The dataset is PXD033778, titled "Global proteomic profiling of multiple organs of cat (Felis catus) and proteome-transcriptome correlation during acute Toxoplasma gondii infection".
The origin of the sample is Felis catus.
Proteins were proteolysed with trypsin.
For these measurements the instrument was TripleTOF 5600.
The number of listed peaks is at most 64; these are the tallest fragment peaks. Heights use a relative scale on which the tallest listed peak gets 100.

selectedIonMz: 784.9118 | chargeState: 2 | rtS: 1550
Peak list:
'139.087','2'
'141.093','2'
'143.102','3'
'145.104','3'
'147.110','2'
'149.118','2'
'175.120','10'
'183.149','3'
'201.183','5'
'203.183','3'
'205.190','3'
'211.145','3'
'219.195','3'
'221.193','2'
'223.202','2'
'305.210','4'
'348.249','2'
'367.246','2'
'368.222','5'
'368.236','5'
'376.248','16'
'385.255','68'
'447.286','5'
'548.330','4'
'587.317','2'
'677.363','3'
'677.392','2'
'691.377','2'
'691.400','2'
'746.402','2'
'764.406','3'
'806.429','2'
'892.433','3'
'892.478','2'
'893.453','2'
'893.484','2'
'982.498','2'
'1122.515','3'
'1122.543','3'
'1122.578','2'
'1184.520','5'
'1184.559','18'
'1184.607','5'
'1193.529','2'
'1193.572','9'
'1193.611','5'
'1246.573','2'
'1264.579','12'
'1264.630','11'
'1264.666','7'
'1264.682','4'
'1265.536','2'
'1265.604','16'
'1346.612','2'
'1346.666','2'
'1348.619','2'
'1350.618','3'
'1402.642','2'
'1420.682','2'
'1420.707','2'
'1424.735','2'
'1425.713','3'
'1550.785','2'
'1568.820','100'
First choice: [iTRAQ8plex]-AATESFASDPIR
Conf.: high, 99%
Error: -3.7 ppm; Explained intensity: 62%; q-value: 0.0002; Protein's organism: Felis catus; Stretches of unproven order: E4-S5, F6-A7, S8-D9, P10-I11
Peak identities: 175.120 = y1, 305.210 = whole tag, 348.249 = a1, 367.246 = y3-H2O, 368.236 = y3-NH3, 376.248 = b1, 385.255 = y3, 447.286 = b2, 548.330 = b3, 587.317 = y5, 746.402 = b5-H2O, 764.406 = b5, 893.453 = b6-H2O, 982.498 = b7, 1122.543 = y10, 1184.559 = b9, 1193.572 = y11, 1568.820 = prec